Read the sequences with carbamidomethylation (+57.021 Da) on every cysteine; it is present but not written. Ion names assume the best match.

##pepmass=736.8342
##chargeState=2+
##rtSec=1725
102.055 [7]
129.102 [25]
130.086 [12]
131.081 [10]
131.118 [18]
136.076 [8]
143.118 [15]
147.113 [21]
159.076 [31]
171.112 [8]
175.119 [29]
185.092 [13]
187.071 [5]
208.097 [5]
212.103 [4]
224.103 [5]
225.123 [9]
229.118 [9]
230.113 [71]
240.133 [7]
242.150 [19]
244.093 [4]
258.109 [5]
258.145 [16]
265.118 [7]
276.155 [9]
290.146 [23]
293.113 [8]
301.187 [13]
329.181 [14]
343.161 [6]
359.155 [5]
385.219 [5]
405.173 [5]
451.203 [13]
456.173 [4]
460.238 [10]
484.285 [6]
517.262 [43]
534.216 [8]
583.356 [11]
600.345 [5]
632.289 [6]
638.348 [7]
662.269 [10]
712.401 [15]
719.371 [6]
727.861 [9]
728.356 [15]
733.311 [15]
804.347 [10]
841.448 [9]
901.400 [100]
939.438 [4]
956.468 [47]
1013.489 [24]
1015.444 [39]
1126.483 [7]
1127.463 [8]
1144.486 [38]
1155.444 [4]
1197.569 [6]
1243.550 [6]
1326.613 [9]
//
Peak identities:
m/z 901.400: y8+
m/z 230.113: b3+
m/z 1015.444: y9+
m/z 1144.486: y10+
m/z 159.076: b2+
m/z 175.119: y1+
m/z 290.146: y2+
m/z 242.150: int(AAV)
m/z 733.311: y6+
m/z 143.118: int(AV-CO)
m/z 329.181: b4+
m/z 301.187: a4+
m/z 451.203: y8++
m/z 804.347: y7+
m/z 662.269: y5+
m/z 131.081: a2+
m/z 229.118: int(VE)
m/z 171.112: int(AV)
m/z 1127.463: y10-NH3+
m/z 534.216: y4+
m/z 240.133: int(PAA)
m/z 102.055: E immonium
m/z 1126.483: y10-H2O+
m/z 1243.550: y11+
m/z 343.161: int(VEN)
m/z 258.109: int(QE)
m/z 405.173: y3+
m/z 244.093: int(EN)
m/z 212.103: b3-H2O+
Proposed sequence: SAAVENPAAQEDDR
Estimated confidence: secure, 99%
Precursor error: -0.0 ppm; Protein match: Zinc finger protein 618 (ZNF618, Q5T7W0); Protein positions: 855-868; Observed mass: 1471.654 Da; Order not shown by the fragments: S1-A2

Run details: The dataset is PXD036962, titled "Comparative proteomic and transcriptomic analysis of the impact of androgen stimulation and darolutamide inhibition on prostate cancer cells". The material is from Homo sapiens. Recorded for this sample: strain: VCaP; material: prostate cancer cell line. Protein digestion was performed with trypsin. Data were collected with HCD fragmentation on Q Exactive Plus.